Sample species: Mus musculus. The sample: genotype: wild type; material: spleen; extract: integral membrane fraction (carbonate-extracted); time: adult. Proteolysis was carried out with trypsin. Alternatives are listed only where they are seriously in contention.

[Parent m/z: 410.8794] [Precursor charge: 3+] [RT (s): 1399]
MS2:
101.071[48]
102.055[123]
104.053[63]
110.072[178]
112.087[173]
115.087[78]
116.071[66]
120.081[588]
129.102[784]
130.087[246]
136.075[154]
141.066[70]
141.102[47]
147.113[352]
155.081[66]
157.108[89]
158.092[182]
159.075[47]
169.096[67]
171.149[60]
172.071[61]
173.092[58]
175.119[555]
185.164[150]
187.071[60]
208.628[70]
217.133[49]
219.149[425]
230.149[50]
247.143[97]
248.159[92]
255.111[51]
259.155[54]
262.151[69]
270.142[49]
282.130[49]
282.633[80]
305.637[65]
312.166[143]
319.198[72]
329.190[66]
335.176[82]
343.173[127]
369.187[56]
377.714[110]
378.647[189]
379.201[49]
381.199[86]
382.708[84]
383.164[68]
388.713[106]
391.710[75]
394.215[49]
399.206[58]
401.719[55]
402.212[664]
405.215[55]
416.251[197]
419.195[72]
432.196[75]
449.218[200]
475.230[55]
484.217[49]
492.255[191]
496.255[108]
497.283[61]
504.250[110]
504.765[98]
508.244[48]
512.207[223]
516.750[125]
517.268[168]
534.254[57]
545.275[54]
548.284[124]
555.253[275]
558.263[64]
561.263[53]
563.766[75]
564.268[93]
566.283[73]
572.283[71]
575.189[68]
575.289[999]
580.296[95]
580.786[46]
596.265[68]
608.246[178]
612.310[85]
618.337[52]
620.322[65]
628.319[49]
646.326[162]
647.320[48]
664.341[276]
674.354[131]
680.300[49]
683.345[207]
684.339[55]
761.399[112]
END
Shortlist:
1. ADRPDKVNGMK, confident, 99%
Mods: none | Chemical formula: C50H87N17O17S | Calculated monoisotopic mass: 1229.6187 Da | Error: -1.9 ppm | Bond coverage: 8 of 10 | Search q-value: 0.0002 | Neutral mass: 1229.616 Da | Residues the ladder does not order: P4-D5, G9-M10
Assigned peaks:
* 104.053 = immonium M
* 112.087 = immonium R-NH3
* 129.102 = y1-H2O
* 130.087 = y1-NH3
* 147.113 = y1
* 159.075 = a2
* 187.071 = b2
* 335.176 = y3
* 343.173 = b3
* 382.708 = b7-H2O++
* 391.710 = b7++
* 432.196 = y4-NH3
* 449.218 = y4
* 534.254 = b10-NH3++
* 548.284 = y5
* 555.253 = b5
* 580.296 = y10++
* 683.345 = b6